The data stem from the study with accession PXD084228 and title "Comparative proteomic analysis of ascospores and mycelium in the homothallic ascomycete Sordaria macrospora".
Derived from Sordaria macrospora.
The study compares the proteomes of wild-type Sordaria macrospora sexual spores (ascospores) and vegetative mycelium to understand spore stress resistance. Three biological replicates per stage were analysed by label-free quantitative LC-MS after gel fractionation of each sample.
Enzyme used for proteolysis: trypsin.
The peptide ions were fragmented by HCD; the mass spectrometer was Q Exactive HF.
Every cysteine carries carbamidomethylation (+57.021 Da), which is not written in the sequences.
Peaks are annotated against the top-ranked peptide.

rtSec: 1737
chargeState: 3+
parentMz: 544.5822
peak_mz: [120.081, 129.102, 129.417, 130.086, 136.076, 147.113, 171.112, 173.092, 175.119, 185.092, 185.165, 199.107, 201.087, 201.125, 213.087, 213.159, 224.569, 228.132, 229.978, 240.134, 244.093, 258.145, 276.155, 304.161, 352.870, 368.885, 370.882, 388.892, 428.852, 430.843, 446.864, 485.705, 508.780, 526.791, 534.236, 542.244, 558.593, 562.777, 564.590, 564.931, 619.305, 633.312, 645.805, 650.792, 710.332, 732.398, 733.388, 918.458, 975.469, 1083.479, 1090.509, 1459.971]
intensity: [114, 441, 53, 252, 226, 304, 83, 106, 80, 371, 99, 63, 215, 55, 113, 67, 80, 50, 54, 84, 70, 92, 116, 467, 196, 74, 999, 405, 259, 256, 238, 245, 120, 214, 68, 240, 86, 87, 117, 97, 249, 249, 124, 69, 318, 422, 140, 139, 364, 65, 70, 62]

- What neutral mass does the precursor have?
  By the relation M = (m/z − 1.00728) × 3, M is 1630.725 Da.

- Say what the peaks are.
  147.11: y1, 276.16: y2, 534.24: y4, 633.31: y5, 1090.51: y9, 645.81: y11 2+, 710.33: y12 2+, 213.09: b2, 129.10: y1-H2O, 130.09: y1-NH3, 258.15: y2-H2O, 185.09: a2

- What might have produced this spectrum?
  * DPEAEAEEKVEEEK (99%)

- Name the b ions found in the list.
  b2.